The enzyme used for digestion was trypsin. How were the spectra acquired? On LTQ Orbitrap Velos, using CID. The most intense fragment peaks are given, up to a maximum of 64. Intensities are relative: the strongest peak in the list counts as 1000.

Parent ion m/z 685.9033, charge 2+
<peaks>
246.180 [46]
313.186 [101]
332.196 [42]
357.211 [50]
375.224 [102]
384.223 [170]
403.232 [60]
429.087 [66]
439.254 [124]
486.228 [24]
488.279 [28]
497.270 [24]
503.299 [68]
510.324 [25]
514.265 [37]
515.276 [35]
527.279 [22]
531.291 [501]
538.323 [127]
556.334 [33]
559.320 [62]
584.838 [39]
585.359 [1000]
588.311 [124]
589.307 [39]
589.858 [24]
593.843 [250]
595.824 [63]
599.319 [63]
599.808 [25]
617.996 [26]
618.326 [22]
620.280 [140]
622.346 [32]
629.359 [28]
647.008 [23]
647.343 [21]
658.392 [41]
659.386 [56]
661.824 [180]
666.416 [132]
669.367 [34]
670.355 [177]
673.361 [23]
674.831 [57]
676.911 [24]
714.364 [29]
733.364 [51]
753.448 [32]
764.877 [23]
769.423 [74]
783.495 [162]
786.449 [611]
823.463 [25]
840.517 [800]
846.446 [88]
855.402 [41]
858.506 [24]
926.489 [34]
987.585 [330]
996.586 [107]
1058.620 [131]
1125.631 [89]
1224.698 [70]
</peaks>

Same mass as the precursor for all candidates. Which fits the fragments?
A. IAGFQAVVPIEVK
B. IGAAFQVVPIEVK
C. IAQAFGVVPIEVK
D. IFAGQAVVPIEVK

Answer: C
Matched b and y ions stand at 11 for A, 12 for B, 17 for C and 11 for D.

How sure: 99%
Identified fragments: y5 585.359 | y8 840.517 | b8 786.449 | b5 531.291 | y9 987.585 | y11++ 593.843 | b7-NH3 670.355 | b4 384.223 | y7 783.495 | y6-H2O 666.416 | y10 1058.620 | int VPIE 439.254 | b6 588.311 | b10 996.586 | y3 375.224 | b3 313.186 | b11 1125.631 | b8-NH3 769.423 | b12 1224.698 | a5 503.299 | int FGVV 403.232 | y3-H2O 357.211 | y2 246.180 | y11-H2O++ 584.838 | b5-NH3 514.265 | b7-H2O 669.367 | y12++ 629.359